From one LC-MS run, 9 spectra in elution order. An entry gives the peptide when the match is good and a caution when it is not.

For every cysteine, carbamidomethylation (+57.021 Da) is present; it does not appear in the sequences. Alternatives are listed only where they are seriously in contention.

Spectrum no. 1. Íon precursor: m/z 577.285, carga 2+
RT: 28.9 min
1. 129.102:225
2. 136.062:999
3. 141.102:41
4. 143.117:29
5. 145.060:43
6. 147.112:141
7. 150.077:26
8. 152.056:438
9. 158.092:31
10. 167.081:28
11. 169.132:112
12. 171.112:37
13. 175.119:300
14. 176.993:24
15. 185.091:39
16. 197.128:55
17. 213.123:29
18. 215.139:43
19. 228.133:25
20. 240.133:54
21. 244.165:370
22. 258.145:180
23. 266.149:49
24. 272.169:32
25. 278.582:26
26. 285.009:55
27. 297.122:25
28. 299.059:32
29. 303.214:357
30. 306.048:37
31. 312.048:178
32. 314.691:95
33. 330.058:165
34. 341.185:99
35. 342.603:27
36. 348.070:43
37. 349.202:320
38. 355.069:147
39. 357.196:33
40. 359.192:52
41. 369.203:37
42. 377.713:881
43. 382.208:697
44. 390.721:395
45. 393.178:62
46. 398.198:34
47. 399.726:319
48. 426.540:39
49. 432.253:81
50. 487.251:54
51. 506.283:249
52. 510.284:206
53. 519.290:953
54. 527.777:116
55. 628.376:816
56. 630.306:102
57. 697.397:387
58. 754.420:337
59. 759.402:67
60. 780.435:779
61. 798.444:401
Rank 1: SGITS[Phospho]PVEKR
Match confidence: 99%
Calculated monoisotopic mass: 1152.5540 Da
Protein's organism: Homo sapiens
Residues the ladder does not order: S1-G2, P6-V7
Marked peaks:
175.119 y1
303.214 y2
432.253 y3
628.376 y5
314.691 y5++
145.060 b2
258.145 b3
359.192 b4
158.092 y1-NH3
697.397 y6-H3PO4
349.202 y6-H3PO4++
798.444 y7-H3PO4
399.726 y7-H3PO4++
240.133 b3-H2O
341.185 b4-H2O

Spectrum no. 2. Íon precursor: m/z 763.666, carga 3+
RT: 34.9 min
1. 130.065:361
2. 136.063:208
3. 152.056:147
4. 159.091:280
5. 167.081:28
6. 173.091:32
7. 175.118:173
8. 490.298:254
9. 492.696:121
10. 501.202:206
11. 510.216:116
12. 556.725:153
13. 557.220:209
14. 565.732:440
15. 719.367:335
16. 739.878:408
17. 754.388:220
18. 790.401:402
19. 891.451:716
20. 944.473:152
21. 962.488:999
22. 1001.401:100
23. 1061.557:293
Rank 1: WS[Phospho]PHHNCTQVATANDTTLR
Match confidence: 85%
Other contenders: WSPHHNCT[Phospho]QVATANDTTLR (5%)
Calculated monoisotopic mass: 2287.9794 Da
Protein's organism: Homo sapiens
Residues the ladder does not order: W1-Q9, N14-D15
Marked peaks (best match):
175.118 y1
490.298 y4
719.367 y6
790.401 y7
891.451 y8
962.488 y9
1061.557 y10
1001.401 b17++
944.473 y9-H2O
565.732 b9-H3PO4++
173.091 int. AT
159.091 Imm-W

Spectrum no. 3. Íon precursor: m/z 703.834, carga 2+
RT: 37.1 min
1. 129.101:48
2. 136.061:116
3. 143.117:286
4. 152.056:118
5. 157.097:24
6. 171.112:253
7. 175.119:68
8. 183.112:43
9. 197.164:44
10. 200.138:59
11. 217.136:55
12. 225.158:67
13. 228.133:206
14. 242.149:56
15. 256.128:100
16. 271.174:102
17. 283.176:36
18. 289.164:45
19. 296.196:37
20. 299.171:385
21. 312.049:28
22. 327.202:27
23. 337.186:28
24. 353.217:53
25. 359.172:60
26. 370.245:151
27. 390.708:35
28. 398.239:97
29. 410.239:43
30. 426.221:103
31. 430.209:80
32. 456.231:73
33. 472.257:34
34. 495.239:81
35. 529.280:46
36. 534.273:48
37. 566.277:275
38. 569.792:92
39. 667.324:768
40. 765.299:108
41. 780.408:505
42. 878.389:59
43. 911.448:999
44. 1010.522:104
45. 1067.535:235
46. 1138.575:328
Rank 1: AVAGVMITAS[Phospho]HNR
Match confidence: 99%
Calculated monoisotopic mass: 1405.6537 Da
Protein's organism: Homo sapiens
Residues the ladder does not order: A1-V2, T8-S10
Marked peaks:
175.119 y1
289.164 y2
426.221 y3
765.299 y6
878.389 y7
171.112 b2
242.149 b3
299.171 b4
398.239 b5
529.280 b6
495.239 y4-H3PO4
566.277 y5-H3PO4
667.324 y6-H3PO4
780.408 y7-H3PO4
390.708 y7-H3PO4++
911.448 y8-H3PO4
456.231 y8-H3PO4++
1010.522 y9-H3PO4
1067.535 y10-H3PO4
534.273 y10-H3PO4++
1138.575 y11-H3PO4
569.792 y11-H3PO4++
143.117 a2
271.174 a4
370.245 a5
129.101 int. GV-CO
157.097 int. GV
228.133 int. VAG
327.202 int. VAGV
359.172 int. AGVM

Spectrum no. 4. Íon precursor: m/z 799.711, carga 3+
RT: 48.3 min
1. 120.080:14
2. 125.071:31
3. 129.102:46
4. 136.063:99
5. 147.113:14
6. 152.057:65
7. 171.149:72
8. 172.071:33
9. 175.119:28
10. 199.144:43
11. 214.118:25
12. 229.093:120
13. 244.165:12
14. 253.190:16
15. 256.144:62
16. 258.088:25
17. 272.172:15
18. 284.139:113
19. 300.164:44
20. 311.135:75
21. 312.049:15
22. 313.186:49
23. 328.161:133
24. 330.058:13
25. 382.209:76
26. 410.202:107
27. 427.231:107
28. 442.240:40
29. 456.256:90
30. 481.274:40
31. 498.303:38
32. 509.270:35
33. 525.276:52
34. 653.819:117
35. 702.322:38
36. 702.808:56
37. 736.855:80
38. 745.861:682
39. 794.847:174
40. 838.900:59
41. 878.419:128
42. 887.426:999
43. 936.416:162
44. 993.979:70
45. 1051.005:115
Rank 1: VVNGGVPWPSPCPS[Phospho]PSSRPPSR
Match confidence: 95%
Calculated monoisotopic mass: 2396.1097 Da
Protein's organism: Homo sapiens
Residues the ladder does not order: P7-W8, P9-S10, P11-S14, P15-R18, P19-S21
Marked peaks:
175.119 y1
456.256 y4
442.240 y8++
702.808 y12++
794.847 y14++
936.416 y16++
199.144 b2
313.186 b3
427.231 b5
525.276 y10-H3PO4++
653.819 y12-H3PO4++
745.861 y14-H3PO4++
838.900 y15-H3PO4++
887.426 y16-H3PO4++
993.979 y19-H3PO4++
1051.005 y20-H3PO4++
410.202 b5-NH3
509.270 b6-NH3
171.149 a2
172.071 int. NG
214.118 int. VN
229.093 int. NGG
256.144 int. PW-CO
258.088 int. PC
284.139 int. PW
328.161 int. VNGG

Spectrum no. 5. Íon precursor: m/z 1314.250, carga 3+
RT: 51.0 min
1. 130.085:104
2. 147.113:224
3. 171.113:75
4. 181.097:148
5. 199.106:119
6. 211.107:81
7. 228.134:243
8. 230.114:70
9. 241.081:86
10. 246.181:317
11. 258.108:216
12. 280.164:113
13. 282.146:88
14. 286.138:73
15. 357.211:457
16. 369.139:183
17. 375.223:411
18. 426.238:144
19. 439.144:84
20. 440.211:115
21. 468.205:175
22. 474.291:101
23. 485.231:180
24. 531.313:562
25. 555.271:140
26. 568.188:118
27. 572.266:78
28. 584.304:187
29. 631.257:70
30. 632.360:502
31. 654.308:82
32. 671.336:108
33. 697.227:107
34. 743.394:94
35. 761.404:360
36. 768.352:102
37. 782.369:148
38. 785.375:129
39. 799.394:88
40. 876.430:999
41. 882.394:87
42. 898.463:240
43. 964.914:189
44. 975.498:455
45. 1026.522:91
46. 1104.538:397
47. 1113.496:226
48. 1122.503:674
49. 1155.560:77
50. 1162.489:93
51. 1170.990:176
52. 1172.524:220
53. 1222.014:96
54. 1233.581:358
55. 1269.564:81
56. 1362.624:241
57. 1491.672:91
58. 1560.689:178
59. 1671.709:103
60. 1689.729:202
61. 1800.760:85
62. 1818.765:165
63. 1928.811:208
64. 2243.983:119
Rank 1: VQGEAVSNIQENTQTPTVQEES[Phospho]EEEEVDETGVEVK
Match confidence: 95%
Calculated monoisotopic mass: 3939.7270 Da
Protein's organism: Homo sapiens
Residues the ladder does not order: V1-Q2, G3-A5, N12-Q14, T15-S22
Marked peaks:
147.113 y1
246.181 y2
375.223 y3
474.291 y4
531.313 y5
632.360 y6
761.404 y7
876.430 y8
975.498 y9
1104.538 y10
1233.581 y11
1362.624 y12
1491.672 y13
1222.014 y21++
228.134 b2
485.231 b5
584.304 b6
671.336 b7
785.375 b8
898.463 b9
1026.522 b10
1155.560 b11
130.085 y1-NH3
357.211 y3-H2O
743.394 y7-H2O
1560.689 y14-H3PO4
1689.729 y15-H3PO4
1818.765 y16-H3PO4
2243.983 y20-H3PO4
1122.503 y20-H3PO4++
1162.489 y20-H2O++
211.107 b2-NH3
468.205 b5-NH3
654.308 b7-NH3
768.352 b8-NH3
171.113 int. AV
181.097 int. TP-H2O
199.106 int. TP
230.114 int. TQ
258.108 int. QE
286.138 int. GVE

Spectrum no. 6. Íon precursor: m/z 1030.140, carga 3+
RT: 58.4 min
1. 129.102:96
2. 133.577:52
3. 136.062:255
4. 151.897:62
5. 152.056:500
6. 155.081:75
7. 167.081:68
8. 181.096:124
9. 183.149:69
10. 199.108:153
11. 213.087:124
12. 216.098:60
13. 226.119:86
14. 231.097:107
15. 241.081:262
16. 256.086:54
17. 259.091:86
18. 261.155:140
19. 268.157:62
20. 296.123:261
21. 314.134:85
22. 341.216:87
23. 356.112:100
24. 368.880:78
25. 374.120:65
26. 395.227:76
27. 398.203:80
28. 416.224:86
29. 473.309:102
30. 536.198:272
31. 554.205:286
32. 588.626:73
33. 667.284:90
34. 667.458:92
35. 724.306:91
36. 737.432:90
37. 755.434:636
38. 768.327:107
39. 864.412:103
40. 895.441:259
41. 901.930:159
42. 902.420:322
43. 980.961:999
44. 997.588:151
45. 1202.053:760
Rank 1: EEDPTLTEEEISAMY[Phospho]SSVNKPGQLVNK
Match confidence: 30%
Other contenders: EEDPTLTEEEISAMYS[Phospho]SVNKPGQLVNK (30%); EEDPTLTEEEISAMYSS[Phospho]VNKPGQLVNK (20%); EEDPTLTEEEIS[Phospho]AMYSSVNKPGQLVNK (10%)
Protein's organism: Homo sapiens
Marked peaks (best match):
261.155 y2
473.309 y4
755.434 y7
997.588 y9
901.930 y16++
259.091 b2
374.120 b3
129.102 y1-H2O
241.081 b2-H2O
356.112 b3-H2O
554.205 b5-H2O
667.284 b6-H2O
768.327 b7-H2O
231.097 a2
296.123 int. DPT-H2O
314.134 int. DPT
341.216 int. QLV

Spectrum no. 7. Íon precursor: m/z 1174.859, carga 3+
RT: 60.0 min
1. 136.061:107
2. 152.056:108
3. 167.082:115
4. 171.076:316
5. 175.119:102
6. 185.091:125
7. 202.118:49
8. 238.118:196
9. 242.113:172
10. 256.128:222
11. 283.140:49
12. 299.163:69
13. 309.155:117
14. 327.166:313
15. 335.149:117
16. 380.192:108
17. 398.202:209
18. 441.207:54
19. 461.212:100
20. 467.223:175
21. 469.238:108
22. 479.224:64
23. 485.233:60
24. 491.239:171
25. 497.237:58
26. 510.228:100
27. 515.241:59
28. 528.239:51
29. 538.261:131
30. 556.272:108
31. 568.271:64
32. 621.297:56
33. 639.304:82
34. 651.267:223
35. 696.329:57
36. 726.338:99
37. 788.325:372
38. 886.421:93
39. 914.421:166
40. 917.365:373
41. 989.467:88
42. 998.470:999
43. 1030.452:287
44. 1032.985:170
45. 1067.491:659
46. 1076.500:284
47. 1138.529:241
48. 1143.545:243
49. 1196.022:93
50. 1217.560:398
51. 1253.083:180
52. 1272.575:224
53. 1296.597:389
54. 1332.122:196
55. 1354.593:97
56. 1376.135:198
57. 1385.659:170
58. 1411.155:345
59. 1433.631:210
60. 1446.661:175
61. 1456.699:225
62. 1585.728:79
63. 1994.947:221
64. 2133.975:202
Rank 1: STAPSAAASASASAAASS[Phospho]PAGGGAEALELLEHCGVCR
Match confidence: 95%
Calculated monoisotopic mass: 3521.5552 Da
Protein's organism: Homo sapiens
Residues the ladder does not order: S1-A6, S9-A10, S11-S18, P19-A20, G21-A24, G34-V35
Marked peaks:
175.119 y1
335.149 y2
491.239 y4
651.267 y5
788.325 y6
917.365 y7
1030.452 y8
1143.545 y9
1272.575 y10
1385.659 y11
1456.699 y12
1585.728 y13
914.421 y17++
998.470 y19++
1354.593 y27++
1433.631 y29++
515.241 b6
989.467 y19-H2O++
1032.985 y20-H3PO4++
1076.500 y21-H3PO4++
171.076 b2-H2O
242.113 b3-H2O
497.237 b6-H2O
568.271 b7-H2O
639.304 b8-H2O
726.338 b9-H2O
167.082 int. PS-H2O
185.091 int. PS
238.118 int. APS-H2O
256.128 int. APS
283.140 int. PAGG
327.166 int. APSA
380.192 int. LEH
398.202 int. PSAAA
485.233 int. PSAAAS

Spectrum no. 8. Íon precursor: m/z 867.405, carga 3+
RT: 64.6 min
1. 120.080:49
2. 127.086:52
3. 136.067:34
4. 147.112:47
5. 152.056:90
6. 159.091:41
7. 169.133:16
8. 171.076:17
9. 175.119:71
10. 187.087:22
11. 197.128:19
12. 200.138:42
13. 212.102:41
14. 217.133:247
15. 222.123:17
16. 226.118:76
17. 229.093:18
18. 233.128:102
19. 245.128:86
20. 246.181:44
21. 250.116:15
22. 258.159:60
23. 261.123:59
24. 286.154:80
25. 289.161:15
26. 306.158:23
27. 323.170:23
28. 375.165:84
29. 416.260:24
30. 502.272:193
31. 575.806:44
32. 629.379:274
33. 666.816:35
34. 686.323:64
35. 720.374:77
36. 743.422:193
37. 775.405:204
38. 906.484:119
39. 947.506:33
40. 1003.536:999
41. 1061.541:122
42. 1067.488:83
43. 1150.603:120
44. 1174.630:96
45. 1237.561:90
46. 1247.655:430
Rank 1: VWEDRPSS[Phospho]AGSTPFPYNPLIMR
Match confidence: 45%
Other contenders: VWEDRPS[Phospho]SAGSTPFPYNPLIMR (40%)
Protein's organism: Homo sapiens
Marked peaks (best match):
175.119 y1
306.158 y2
629.379 y5
743.422 y6
906.484 y7
1003.536 y8
502.272 y8++
1150.603 y9
575.806 y9++
1247.655 y10
286.154 b2
686.323 b5
1067.488 b10-H3PO4
258.159 a2
212.102 int. NP
217.133 int. PF-CO
233.128 int. PY-CO
245.128 int. PF
261.123 int. PY
375.165 int. PYN
120.080 Imm-F
159.091 Imm-W

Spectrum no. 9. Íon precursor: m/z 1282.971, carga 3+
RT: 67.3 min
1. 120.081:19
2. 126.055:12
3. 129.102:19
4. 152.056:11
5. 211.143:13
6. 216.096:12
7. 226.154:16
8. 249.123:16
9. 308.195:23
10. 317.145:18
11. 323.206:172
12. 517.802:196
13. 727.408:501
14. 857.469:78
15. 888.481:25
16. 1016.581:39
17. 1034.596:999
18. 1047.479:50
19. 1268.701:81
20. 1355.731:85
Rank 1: FTSSQTQS[Phospho]PTPPKPPSPSFELGLSSFPPLPGAAGNLK
Match confidence: 20%
Other contenders: FTSSQTQSPTPPKPPS[Phospho]PSFELGLSSFPPLPGAAGNLK (10%); FTSSQTQSPT[Phospho]PPKPPSPSFELGLSSFPPLPGAAGNLK (10%); FTSS[Phospho]QTQSPTPPKPPSPSFELGLSSFPPLPGAAGNLK (5%)
Marked peaks (best match):
727.408 y8
1034.596 y11
517.802 y11++
1268.701 y13
1355.731 y14
249.123 b2
129.102 y1-H2O
1047.479 b10-H3PO4
211.143 int. PL
216.096 int. SQ
226.154 int. PK
308.195 int. PPL
317.145 int. SQT
323.206 int. PPK
120.081 Imm-F

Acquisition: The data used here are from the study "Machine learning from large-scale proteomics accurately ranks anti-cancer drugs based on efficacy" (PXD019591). Taxon: Homo sapiens. Experimental condition: material: cancer cell line. The peptides come from proteins digested with trypsin. Measurements were performed with Q Exactive Plus as the instrument.